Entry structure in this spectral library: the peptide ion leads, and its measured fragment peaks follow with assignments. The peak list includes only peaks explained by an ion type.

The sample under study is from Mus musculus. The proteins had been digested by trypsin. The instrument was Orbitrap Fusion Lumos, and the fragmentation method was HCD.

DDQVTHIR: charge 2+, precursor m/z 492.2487
753.437  149 y6; 736.411  120 y6-NH3; 625.379  585 y5; 526.309  999 y4; 434.735  74 y7(2+); 425.261  276 y3; 368.709  358 y6-NH3(2+); 368.216  212 y6-H2O(2+); 359.119  351 b3; 288.202  150 y2;
231.060  230 b2; 203.065  167 a2; 175.118  427 y1
Certainty: 0.99